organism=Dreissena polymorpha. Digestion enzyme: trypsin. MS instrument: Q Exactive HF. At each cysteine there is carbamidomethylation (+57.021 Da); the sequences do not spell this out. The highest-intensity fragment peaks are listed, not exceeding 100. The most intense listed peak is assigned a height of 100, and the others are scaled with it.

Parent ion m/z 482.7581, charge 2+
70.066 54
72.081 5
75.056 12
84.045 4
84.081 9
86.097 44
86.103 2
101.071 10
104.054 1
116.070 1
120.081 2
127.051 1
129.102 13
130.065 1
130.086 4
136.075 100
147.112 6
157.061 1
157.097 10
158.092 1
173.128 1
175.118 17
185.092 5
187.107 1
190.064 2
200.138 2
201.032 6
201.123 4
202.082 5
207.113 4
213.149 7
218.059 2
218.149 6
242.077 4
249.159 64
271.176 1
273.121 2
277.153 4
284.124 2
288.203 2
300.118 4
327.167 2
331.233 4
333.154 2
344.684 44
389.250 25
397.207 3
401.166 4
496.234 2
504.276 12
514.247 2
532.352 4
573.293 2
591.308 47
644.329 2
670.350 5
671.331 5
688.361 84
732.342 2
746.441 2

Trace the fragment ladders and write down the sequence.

The precursor sits at m/z 482.7581 with charge 2+, so the neutral mass is 963.502 Da.

y ions read from the C-terminal end; the starting point is water plus a proton (19.018):
y1 175.118: +156.100 = R
y2 288.203: +113.085 = L/I
y3 389.250: +101.047 = T
y4 504.276: +115.026 = D
y5 591.308: +87.032 = S
y6 688.361: +97.053 = P
Between the last y ion and the whole peptide (MH+): 276.15 = perhaps L/I + Y (order unknown)

These steps get as far as {276.15}PSDTLR, leaving the gaps open. L stands for leucine or isoleucine, which have the same mass.

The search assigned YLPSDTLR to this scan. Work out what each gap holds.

276.15 = YL (calculated 276.147)
Peptide mass: 963.503 Da (calculated).

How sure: very strong
Peak labels:
175.12: y1
288.20: y2
389.25: y3
504.28: y4
591.31: y5
688.36: y6
344.68: y6 2+
277.15: b2
158.09: y1-NH3
271.18: y2-NH3
573.29: y5-H2O
670.35: y6-H2O
671.33: y6-NH3
249.16: a2
157.10: int PS-CO
185.09: int PS
300.12: int PSD
401.17: int PSDT
514.25: int PSDTL
70.07: imm. P
86.10: imm. L/I
136.08: imm. Y